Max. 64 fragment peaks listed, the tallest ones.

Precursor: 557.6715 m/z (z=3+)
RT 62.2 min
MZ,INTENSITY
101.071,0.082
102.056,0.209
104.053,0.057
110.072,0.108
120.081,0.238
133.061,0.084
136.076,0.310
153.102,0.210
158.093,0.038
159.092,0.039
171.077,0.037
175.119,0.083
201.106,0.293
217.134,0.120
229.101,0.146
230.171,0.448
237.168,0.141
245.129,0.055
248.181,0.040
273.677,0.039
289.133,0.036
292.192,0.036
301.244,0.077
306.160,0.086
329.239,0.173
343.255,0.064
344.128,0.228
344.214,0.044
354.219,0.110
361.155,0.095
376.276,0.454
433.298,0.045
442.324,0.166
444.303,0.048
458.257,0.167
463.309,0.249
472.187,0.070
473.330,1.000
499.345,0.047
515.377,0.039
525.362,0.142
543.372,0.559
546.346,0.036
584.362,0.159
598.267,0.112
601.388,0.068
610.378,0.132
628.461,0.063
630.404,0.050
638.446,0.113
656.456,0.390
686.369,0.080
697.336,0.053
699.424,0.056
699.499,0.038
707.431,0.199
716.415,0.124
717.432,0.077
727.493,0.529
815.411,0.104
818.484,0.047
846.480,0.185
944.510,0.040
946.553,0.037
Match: [TMT6plex]-VLTIAPMDQPK[TMT6plex] (confident, 99%)
PTMs: a TMT 6/10/11-plex tag on the N-terminus and a TMT 6/10/11-plex tag on K11
Chemical formula: C70[13C]8H133N15[15N]2O20S
Theoretical neutral mass: 1669.9843 Da
Precursor error: +5.0 ppm
Matched intensity: 60%
From protein: Tyrosine-protein phosphatase non-receptor type (PTPN6, A0A669EKV6)
Protein positions: 404-414
Observed mass: 1669.993 Da
Stretches of unproven order: P6-M7
Assigned peaks: 101.071 immonium Q, 104.053 immonium M, 201.106 internal PM-CO, 229.101 internal PM, 230.171 cleaved tag, 237.168 y2^2, 301.244 a1, 329.239 b1, 344.128 internal PMD, 376.276 y1, 442.324 b2, 472.187 internal PMDQ, 473.330 y2, 515.377 a3, 525.362 b3-H2O, 543.372 b3, 584.362 y3-NH3, 601.388 y3, 628.461 a4, 638.446 b4-H2O, 656.456 b4, 699.499 a5, 716.415 y4, 727.493 b5, 944.510 y6

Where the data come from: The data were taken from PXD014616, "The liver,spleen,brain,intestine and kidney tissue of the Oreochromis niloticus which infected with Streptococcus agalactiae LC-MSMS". Species: Oreochromis niloticus niloticus. The digesting enzyme was trypsin. How were the spectra acquired? On Q Exactive, using HCD.